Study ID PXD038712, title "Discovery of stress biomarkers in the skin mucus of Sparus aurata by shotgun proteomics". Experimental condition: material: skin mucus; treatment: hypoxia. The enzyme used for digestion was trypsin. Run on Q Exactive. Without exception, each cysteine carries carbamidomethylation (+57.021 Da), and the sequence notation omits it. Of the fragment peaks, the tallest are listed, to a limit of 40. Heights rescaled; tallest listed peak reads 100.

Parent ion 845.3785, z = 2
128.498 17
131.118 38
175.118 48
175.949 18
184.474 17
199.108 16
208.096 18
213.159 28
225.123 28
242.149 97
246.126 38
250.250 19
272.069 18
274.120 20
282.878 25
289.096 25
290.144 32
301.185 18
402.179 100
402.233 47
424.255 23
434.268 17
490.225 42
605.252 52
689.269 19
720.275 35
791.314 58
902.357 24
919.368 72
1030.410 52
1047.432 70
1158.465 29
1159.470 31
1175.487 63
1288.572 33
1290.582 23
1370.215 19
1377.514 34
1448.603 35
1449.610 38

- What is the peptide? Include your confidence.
  IQCLQQQADDAEDR
Confidence in the match: 99%

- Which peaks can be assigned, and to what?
  y1 (175.118); b2-NH3 (225.123); b2 (242.149); internal CL-CO (246.126); internal CL (274.120); internal QC (289.096); y2 (290.144); b3 (402.179); y4 (490.225); y5 (605.252); y6 (720.275); y7 (791.314); y8 (919.368); y9-NH3 (1030.410); y9 (1047.432); y10-NH3 (1158.465); y10-NH3 isotope (1159.470); y10 (1175.487); y11 (1288.572); y12 (1448.603); y12 isotope (1449.610)